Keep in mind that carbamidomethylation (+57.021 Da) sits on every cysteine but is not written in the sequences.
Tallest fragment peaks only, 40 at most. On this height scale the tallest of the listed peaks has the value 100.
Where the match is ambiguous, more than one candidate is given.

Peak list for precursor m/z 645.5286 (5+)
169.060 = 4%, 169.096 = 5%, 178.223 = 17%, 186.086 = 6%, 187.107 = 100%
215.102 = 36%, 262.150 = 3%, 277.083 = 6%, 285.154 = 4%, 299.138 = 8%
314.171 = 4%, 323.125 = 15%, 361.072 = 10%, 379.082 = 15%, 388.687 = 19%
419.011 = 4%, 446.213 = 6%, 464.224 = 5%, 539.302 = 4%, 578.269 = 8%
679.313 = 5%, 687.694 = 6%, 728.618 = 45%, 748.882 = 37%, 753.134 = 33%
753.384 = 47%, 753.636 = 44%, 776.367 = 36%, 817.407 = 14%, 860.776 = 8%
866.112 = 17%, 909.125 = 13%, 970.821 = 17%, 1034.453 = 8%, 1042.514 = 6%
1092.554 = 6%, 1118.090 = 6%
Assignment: DVVGQEGLDKVFQVLRAPHTEEPTNW(+15.99)SR
Assignment confidence: possible, 40%
Other candidates: another sequence or form, possible, 60%
Neutral mass: 3222.607 Da
Peak identities:
169.060 = 4% unassigned, 169.096 = 5% int(AP), 178.223 = 17% unassigned, 186.086 = 6% int(GQ), 187.107 = 100% a2
215.102 = 36% b2, 262.150 = 3% y2, 277.083 = 6% unassigned, 285.154 = 4% int(VGQ), 299.138 = 8% unassigned
314.171 = 4% b3, 323.125 = 15% unassigned, 361.072 = 10% unassigned, 379.082 = 15% unassigned, 388.687 = 19% y6^2+
419.011 = 4% unassigned, 446.213 = 6% y3-H2O, 464.224 = 5% y3, 539.302 = 4% unassigned, 578.269 = 8% y4
679.313 = 5% y5, 687.694 = 6% unassigned, 728.618 = 45% unassigned, 748.882 = 37% b14-H2O^2+, 753.134 = 33% unassigned
753.384 = 47% unassigned, 753.636 = 44% unassigned, 776.367 = 36% y6, 817.407 = 14% unassigned, 860.776 = 8% unassigned
866.112 = 17% y22^3+, 909.125 = 13% y23^3+, 970.821 = 17% y25^3+, 1034.453 = 8% y8, 1042.514 = 6% y17^2+
1092.554 = 6% unassigned, 1118.090 = 6% unassigned

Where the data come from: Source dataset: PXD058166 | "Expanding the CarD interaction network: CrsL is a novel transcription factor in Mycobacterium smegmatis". Sample organism: Mycolicibacterium smegmatis. Digested with trypsin. Peptides were fragmented with HCD and the spectra were recorded on Orbitrap Fusion Lumos.